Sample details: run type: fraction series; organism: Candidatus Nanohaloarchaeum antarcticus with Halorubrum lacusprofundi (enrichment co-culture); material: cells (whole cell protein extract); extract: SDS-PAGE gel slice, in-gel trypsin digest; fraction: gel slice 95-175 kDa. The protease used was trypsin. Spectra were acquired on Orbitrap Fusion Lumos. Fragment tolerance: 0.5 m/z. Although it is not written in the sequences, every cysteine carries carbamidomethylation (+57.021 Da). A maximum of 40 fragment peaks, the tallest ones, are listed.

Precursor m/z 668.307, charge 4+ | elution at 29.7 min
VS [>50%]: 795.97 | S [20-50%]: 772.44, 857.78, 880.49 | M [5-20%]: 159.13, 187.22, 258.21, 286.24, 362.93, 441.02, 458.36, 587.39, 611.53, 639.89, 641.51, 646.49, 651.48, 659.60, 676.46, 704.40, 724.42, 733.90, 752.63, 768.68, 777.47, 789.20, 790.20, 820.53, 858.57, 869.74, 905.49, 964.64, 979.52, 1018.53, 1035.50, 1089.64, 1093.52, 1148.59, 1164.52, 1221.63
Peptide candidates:
#1 VWADGDRGNYWEGANVGVHEPGER: 0.99
Modified residues: none | Theoretical neutral mass: 2669.2007 Da | Share of listed intensity explained: 63% | Neutral mass: 2669.199 Da
Peak assignments: 795.97 is y_22³⁺ | 880.49 is y_8 | 857.78 is y_23³⁺ | 772.44 is a_7 or y_21³⁺ | 733.90 is y_20³⁺ | 611.53 is y_12²⁺ | 724.42 is y_6 | 458.36 is y_4 | 1221.63 is y_12 | 1148.59 is y_21-H2O²⁺ | 1093.52 is y_10 | 258.21 is a_2 | 587.39 is y_5 | 286.24 is b_2 | 1164.52 is y_11 | 362.93 is y_6²⁺ | 159.13 is W immonium | 979.52 is y_9 | 441.02 is y_8²⁺